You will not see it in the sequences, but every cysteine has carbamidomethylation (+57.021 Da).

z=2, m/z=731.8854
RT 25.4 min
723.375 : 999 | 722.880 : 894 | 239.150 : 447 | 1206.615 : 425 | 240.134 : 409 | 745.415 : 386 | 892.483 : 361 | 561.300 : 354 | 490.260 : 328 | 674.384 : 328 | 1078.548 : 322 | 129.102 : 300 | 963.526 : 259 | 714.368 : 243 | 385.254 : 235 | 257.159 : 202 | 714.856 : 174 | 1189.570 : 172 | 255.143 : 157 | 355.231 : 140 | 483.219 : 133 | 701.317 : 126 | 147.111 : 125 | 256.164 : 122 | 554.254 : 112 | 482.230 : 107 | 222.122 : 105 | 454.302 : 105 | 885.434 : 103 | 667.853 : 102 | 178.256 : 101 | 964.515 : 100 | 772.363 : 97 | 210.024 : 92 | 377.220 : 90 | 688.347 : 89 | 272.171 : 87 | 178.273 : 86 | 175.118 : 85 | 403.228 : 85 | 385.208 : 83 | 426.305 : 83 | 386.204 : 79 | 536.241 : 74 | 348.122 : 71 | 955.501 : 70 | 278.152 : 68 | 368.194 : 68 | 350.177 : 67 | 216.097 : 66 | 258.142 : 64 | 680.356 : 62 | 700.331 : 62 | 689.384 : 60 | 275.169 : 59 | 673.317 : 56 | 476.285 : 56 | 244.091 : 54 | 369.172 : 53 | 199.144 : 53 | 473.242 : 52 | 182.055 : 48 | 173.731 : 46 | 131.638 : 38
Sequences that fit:
  QKQDAFALASQQK | 99%
PTMs: none
Molecular formula: C63H103N19O21
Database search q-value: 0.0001
From protein: 3-ketoacyl-CoA thiolase B, peroxisomal (Acaa1b, Q8VCH0)
Observed mass: 1461.756 Da
Fragment annotation:
- y1-18, 129.10
- y1, 147.11
- internal SQ, 216.10
- b2-18, 239.15
- b2-17, 240.13
- internal QD, 244.09
- internal ALA, 256.16
- b2, 257.16
- y2-17, 258.14
- y2, 275.17
- b3-17, 368.19
- y3-17, 386.20
- y3, 403.23
- b4-18, 482.23
- b4-17, 483.22
- y4, 490.26
- b5-17, 554.25
- y5, 561.30
- y12(2+), 667.85
- y6, 674.38
- b6-18, 700.33
- b6-17, 701.32
- p-18(2+), 722.88
- p-17(2+), 723.38
- y7, 745.42
- b7-17, 772.36
- b8-17, 885.43
- y8, 892.48
- b9-18, 955.50
- y9, 963.53
- y10, 1078.55
- y11-17, 1189.57
- y11, 1206.62

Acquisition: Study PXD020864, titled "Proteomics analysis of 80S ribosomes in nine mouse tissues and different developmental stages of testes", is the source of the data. The sample was prepared from Mus musculus. Sample conditions: material: liver; time: adult; extract: 80S ribosome (monosome) proteins. Protein cleavage by trypsin. Which instrument and fragmentation? Orbitrap Fusion Lumos and HCD.